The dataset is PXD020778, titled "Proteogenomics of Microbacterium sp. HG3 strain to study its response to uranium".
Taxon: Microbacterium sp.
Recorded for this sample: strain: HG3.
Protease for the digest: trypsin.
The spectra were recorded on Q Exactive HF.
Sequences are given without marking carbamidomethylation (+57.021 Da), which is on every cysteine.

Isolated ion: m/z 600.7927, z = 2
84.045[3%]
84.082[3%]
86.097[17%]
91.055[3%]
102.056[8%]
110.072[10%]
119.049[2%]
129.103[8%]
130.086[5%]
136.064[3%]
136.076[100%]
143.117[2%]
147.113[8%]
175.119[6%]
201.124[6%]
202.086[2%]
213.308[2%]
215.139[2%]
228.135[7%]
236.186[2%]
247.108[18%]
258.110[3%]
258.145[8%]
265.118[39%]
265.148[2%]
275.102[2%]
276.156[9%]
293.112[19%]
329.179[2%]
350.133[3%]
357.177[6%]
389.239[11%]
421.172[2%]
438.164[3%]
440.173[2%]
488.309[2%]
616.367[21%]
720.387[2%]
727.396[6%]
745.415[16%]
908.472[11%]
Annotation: {"147.11": "y1+ +K", "276.16": "y2+ +E", "389.24": "y3+ +I", "488.31": "y4+ +V", "616.37": "y6+ +GA", "745.42": "y7+ +E", "908.47": "y8+ +Y", "293.11": "b2+ +EY", "129.10": "y1-H2O+", "130.09": "y1-NH3+", "258.15": "y2-H2O+", "727.40": "y7-H2O+", "275.10": "b2-H2O+", "438.16": "b3-H2O+", "102.06": "a1+", "265.12": "a2+", "228.14": "int GAV", "258.11": "int EGA", "350.13": "int YEG", "357.18": "int EGAV", "421.17": "int YEGA", "84.05": "imm. E-H2O", "84.08": "imm. K-NH3", "86.10": "imm. L/I", "136.08": "imm. Y"}
Best hit: EYYEGAVIEK [very high, 99%]
Modifications: none
Formula: C55H81N11O19
Theoretical neutral mass: 1199.5710 Da
Precursor error: -0.1 ppm
Cleavages seen: 7 of 9
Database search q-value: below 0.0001
Measured neutral mass: 1199.571 Da
Order not fixed by the main ion series: E1-Y2, G5-A6